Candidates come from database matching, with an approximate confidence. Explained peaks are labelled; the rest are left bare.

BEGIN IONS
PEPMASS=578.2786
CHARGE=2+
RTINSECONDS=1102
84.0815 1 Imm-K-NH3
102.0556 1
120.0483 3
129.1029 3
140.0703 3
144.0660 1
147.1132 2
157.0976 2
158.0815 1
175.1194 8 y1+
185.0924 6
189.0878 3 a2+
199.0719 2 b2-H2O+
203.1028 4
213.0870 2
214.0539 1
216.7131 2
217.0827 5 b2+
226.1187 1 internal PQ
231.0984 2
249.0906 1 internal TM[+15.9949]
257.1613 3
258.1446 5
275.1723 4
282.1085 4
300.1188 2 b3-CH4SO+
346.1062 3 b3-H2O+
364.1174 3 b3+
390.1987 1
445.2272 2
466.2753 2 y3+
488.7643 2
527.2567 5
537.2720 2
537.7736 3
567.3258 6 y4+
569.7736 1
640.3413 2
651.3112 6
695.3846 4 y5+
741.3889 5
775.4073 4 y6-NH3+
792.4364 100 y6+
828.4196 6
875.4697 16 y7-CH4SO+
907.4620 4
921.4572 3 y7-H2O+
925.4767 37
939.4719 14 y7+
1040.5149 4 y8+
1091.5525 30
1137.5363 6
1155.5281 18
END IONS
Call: DTM[+15.9949]PQTYKR (secure)
PTMs: oxidation on M3
Chemical formula: C48H78N14O17S
Mass error: +3.1 ppm
Explained intensity: 51%
Protein match: H2.0-like homeobox protein (HLX, Q14774)
Residues: 266-274
Organism: Homo sapiens
Precursor neutral mass: 1154.543 Da

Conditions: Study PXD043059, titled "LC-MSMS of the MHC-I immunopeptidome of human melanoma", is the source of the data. Material from Homo sapiens was analysed. Recorded for this sample: extract: MHC class I immunoprecipitated peptides. Was there a digestion step? No, the peptides were measured without protease treatment. Acquisition was done on orbitrap.